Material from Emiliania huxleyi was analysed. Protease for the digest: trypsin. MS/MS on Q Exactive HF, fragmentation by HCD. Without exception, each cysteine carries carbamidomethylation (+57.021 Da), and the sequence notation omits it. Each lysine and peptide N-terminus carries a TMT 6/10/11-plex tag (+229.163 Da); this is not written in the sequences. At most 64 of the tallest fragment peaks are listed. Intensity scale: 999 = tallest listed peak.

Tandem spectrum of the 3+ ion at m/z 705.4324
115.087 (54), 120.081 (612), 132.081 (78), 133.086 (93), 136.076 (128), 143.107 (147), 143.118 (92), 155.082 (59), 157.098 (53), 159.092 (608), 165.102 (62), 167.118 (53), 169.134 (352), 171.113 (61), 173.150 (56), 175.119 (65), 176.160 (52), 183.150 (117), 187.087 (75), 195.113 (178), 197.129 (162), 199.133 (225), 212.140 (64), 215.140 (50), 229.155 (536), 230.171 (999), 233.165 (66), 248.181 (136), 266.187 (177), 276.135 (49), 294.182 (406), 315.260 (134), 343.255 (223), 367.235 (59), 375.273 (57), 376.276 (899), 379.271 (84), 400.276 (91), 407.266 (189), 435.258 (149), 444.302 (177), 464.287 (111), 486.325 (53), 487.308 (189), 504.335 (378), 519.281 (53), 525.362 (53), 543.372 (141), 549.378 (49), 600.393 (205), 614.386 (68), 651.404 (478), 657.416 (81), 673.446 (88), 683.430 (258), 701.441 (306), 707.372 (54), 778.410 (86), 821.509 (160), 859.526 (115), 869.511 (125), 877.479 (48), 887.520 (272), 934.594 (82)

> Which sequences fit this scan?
{"ITVGTWPPVLGIFQK": 0.99}

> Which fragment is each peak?
376.28 [y1], 504.34 [y2], 651.40 [y3], 821.51 [y5], 934.59 [y6], 614.39 [y9(2+)], 343.26 [b1], 444.30 [b2], 543.37 [b3], 600.39 [b4], 701.44 [b5], 887.52 [b6], 486.33 [y2-18], 487.31 [y2-17], 525.36 [b3-18], 683.43 [b5-18], 869.51 [b6-18], 315.26 [a1], 673.45 [a5], 859.53 [a6], 143.12 [internal-LG-28], 157.10 [internal-VG], 167.12 [internal-PP-28], 169.13 [internal-PV-28], 171.11 [internal-LG], 195.11 [internal-PP], 197.13 [internal-PV], 276.14 [internal-FQ], 294.18 [internal-PPV], 367.24 [internal-PVLG], 407.27 [internal-PPVL], 464.29 [internal-PPVLG], 120.08 [immonium F], 159.09 [immonium W], 230.17 [tag ion]

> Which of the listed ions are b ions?
b1, b2, b3, b4, b5 and b6.